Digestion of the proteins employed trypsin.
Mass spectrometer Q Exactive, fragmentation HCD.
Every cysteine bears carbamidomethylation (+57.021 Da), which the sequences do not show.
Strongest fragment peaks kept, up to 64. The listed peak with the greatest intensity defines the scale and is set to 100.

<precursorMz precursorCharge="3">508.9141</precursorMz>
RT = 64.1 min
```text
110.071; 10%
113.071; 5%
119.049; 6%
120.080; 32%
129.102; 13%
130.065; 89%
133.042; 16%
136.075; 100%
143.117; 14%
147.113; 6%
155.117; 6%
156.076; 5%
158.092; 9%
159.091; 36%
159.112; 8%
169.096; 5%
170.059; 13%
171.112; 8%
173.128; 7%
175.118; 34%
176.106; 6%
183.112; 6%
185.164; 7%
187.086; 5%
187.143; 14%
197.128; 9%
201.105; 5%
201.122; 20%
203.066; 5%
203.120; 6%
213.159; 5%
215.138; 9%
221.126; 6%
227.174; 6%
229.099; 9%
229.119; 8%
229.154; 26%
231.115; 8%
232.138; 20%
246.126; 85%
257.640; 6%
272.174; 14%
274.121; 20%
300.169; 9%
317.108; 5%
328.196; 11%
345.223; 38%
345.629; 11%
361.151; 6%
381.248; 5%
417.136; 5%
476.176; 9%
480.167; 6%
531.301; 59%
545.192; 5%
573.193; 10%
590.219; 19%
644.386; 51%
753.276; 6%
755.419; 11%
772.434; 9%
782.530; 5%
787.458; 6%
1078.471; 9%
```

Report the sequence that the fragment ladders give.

The 3+ precursor ion, m/z 508.9141, has neutral mass 1523.720 Da.

y ions, from the C-terminus, starting at water plus a proton (19.018):
y1 175.118: +156.100 = R
y2 232.138: +57.020 = G
y3 345.223: +113.085 = L/I
y4 531.301: +186.078 = W
y5 644.386: +113.085 = L/I
y6 772.434: +128.048 = Q
The gap from the last y ion to the whole peptide (MH+) is 752.29, which corresponds to a stretch of undetermined residues

Stepping through the b ions from the N-terminus, beginning from a proton (1.007):
b2 274.121: +273.114 = maybe C(+57.02) + L/I, or S + W; order not shown
b3 361.151: +87.030 = S
b4 476.176: +115.025 = D
b5 590.219: +114.043 = N
b6 753.276: +163.057 = Y

These singly charged ions give only part of the sequence: (273.114 Da)SDNYQLWLGR. L = Leu or Ile.

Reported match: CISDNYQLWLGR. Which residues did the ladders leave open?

- C[+57.0215]I: calculated 273.115, observed 273.114
Total: 1523.719 Da calculated, 1523.720 Da from the precursor.

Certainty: firm
Annotation: {"y1+": 175.118, "y2+": 232.138, "y3+": 345.223, "y4+": 531.301, "y5+": 644.386, "y6+": 772.434, "b2+": 274.121, "b3+": 361.151, "b4+": 476.176, "b5+": 590.219, "b6+": 753.276, "y1-NH3+": 158.092, "y3-NH3+": 328.196, "y4-NH3++": 257.640, "y6-NH3+": 755.419, "b5-NH3+": 573.193, "a1+": 133.042, "a2+": 246.126, "internal LG-CO": 143.117, "internal LG": 171.112, "internal IS-CO": 173.128, "internal IS-H2O": 183.112, "internal IS": 201.122, "internal SD": 203.066, "internal LW-CO": 272.174, "internal LW": 300.169, "internal SDN": 317.108, "internal SDNY": 480.167, "immonium Y": 136.075, "immonium W": 159.091}